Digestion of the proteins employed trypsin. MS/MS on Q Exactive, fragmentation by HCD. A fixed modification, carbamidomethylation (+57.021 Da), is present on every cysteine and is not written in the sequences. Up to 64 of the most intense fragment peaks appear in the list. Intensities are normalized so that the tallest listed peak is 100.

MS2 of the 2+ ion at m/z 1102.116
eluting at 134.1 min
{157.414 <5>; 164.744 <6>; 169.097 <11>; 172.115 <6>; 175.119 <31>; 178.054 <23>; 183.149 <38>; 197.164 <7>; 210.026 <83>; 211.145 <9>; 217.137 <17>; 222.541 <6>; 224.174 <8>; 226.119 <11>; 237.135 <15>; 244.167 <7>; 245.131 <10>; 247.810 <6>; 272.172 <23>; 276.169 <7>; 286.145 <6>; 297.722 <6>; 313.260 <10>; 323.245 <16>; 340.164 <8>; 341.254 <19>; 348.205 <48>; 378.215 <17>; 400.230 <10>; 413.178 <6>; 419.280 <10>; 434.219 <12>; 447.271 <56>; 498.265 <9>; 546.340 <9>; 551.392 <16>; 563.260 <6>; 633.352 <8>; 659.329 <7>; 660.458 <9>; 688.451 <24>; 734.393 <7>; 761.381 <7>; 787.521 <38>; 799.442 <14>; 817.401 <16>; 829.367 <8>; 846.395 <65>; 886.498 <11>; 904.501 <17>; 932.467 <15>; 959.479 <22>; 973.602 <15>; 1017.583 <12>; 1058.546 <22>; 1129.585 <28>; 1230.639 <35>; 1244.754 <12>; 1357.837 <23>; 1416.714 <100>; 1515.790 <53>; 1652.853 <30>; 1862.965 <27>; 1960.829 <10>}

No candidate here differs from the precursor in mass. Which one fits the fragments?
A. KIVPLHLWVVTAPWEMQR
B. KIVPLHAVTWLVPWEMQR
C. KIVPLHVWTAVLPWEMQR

Result: C, KIVPLHVWTAVLPWEMQR. Matched b and y ion counts: 11 for A, 12 for B and 19 for C.

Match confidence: high, 99%
Fragment assignments:
mz,ion
175.119,y1
434.219,y3
563.260,y4
846.395,y6
959.479,y7
1058.546,y8
1129.585,y9
1230.639,y10
1416.714,y11
1515.790,y12
1652.853,y13
1862.965,y15
341.254,b3
551.392,b5
688.451,b6
787.521,b7
973.602,b8
1244.754,b11
1357.837,b12
829.367,y6-NH3
224.174,b2-H2O
323.245,b3-H2O
313.260,a3
660.458,a6
183.149,PL-CO internal
211.145,PL internal
237.135,HV internal
348.205,PLH internal
447.271,VPLH internal
633.352,PLHVW internal